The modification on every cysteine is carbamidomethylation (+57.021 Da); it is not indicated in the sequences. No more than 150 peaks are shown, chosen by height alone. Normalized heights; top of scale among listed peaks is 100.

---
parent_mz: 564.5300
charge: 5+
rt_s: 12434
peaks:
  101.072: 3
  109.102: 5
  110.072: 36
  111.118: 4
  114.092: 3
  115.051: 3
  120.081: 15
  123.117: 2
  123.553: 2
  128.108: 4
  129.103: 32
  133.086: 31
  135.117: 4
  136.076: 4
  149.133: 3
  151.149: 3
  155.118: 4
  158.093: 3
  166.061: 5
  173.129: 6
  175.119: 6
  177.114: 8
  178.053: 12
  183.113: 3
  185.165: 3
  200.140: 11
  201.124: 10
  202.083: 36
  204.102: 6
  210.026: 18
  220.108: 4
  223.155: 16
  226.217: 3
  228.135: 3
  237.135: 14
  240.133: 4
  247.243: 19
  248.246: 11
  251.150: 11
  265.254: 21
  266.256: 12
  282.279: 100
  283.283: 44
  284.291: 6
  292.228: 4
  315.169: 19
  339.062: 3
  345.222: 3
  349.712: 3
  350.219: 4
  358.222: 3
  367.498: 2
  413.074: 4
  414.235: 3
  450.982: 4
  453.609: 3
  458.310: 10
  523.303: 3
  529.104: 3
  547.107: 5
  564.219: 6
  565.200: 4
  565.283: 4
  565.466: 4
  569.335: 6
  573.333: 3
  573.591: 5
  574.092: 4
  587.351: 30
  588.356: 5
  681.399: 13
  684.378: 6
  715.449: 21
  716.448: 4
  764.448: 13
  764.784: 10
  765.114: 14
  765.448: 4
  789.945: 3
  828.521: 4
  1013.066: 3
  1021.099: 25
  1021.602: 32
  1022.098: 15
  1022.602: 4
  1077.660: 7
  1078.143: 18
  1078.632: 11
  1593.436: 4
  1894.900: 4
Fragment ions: y1 +R = 175.119, y3 +LG = 345.222, y4 +L = 458.310, y5 +E = 587.351, y6 +K = 715.449, y6²⁺ = 358.222, y7 +L = 828.521, y18³⁺ = 681.399, y19²⁺ +I = 1078.143, b2 +IS = 201.124, b3 +N = 315.169, y1-NH3 = 158.093, y5-H2O = 569.335, y6-NH3²⁺ = 349.712, y18-NH3²⁺ = 1013.066, b2-H2O = 183.113, a2 = 173.129, int. IVH = 350.219, int. SNIV = 414.235, immonium Q = 101.072, immonium H = 110.072, immonium F = 120.081, y5 13C = 588.356, y6 13C = 716.448
Rank 1: ISNIVHISN[Deamidated]LVRPFTLGQLKELLGR
ID confidence: 0.40
Alternative assignments: ISNIVHISNLVRPFTLGQ[Deamidated]LKELLGR - 0.20; ISN[Deamidated]IVHISNLVRPFTLGQLKELLGR - 0.15; ISNIVHISNLVRPFTLGQLKELLGR selected as M+1 - 0.10
Protein's organism: Homo sapiens

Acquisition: The sample analysed here came from Homo sapiens. Conditions of this sample: material: peripheral blood mononuclear cells; treatment: untreated control; extract: nuclear proteins; method: Q Exactive LC-MS/MS. Cleaved with trypsin. MS/MS fragmentation: HCD.